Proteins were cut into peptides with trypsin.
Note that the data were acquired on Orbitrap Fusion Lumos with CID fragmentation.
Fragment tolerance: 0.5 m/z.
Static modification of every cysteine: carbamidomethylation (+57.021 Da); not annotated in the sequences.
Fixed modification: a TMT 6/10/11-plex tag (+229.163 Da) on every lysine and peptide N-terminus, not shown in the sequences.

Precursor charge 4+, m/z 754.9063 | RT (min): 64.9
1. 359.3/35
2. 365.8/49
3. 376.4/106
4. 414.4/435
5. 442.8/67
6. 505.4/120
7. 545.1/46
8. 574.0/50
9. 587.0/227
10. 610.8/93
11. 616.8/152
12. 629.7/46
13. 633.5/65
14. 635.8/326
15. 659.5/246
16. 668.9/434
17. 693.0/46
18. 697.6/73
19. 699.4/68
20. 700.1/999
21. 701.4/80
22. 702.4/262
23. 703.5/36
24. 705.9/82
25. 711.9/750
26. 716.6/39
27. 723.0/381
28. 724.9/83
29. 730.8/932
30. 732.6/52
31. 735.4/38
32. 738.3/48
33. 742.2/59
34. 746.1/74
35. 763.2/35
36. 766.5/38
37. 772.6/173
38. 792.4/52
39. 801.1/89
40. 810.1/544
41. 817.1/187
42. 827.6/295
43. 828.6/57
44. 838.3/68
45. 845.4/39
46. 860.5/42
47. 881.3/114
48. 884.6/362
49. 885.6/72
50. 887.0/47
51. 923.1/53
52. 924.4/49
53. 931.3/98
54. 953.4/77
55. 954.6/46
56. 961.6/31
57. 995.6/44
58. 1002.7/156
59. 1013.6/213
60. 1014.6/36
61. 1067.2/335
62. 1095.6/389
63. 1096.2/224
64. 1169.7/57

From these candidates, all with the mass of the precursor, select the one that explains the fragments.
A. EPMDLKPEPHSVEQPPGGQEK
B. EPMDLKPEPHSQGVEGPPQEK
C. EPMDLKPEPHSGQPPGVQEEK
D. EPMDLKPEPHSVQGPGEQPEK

B - EPMDLKPEPHSQGVEGPPQEK.

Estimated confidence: near certain
Labelled peaks:
ion	m/z
b8++	700.1
b16+++	730.8
b15+++	711.9
y13++	810.1
y5++	414.4
b14+++	668.9
b16++	1095.6
y6	884.6
b15++	1067.2
b13+++ or b7++	635.8
y5	827.6
b4	702.4
b6++	587.0
y7	1013.6
b10++	817.1
y17+++	772.6
b14++	1002.7
b12+++	616.8
y2	505.4
y1	376.4
y13-H2O++	801.1
y6 M+1	885.6
y6++	442.8
y3	633.5
y5 M+1	828.6
y9	1169.7
y15++	923.1
y4++	365.8
y11++	693.0
y7-H2O	995.6
b11++	860.5
y7 M+1	1014.6
b4 M+1	703.5